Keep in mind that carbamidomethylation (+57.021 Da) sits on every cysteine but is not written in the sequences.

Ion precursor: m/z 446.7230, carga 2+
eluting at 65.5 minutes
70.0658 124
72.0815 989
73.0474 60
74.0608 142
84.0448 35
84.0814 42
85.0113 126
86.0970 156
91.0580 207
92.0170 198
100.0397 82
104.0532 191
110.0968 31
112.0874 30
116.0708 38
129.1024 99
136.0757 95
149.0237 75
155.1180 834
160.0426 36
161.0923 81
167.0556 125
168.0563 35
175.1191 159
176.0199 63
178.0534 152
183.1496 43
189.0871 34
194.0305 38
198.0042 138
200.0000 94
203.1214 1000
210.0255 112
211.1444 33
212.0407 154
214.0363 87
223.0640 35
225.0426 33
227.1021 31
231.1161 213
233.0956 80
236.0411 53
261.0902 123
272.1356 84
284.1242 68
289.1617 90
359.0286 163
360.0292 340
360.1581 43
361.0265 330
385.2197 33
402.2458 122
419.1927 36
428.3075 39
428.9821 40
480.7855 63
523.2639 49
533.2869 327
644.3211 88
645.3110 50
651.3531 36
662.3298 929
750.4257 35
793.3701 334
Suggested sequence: VMEMLNR (99%)
Intensity explained: 51% | Cleavages seen: 6 of 6 | Neutral mass: 891.431 Da | Order taken from the database: none
Fragment matches:
m/z 72.0815: imm. V
m/z 84.0448: imm. E-18
m/z 86.0970: imm. L/I
m/z 104.0532: imm. M
m/z 112.0874: imm. R-17
m/z 175.1191: y1
m/z 203.1214: a2
m/z 231.1161: b2
m/z 233.0956: int. ME-28
m/z 261.0902: int. ME
m/z 272.1356: y2-17
m/z 289.1617: y2
m/z 360.1581: b3
m/z 385.2197: y3-17
m/z 402.2458: y3
m/z 533.2869: y4
m/z 644.3211: y5-18
m/z 662.3298: y5
m/z 793.3701: y6

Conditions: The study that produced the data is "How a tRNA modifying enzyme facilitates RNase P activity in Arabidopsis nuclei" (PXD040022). Sample organism: Nicotiana benthamiana. Peptides were produced with trypsin as the protease. The data come from Q Exactive.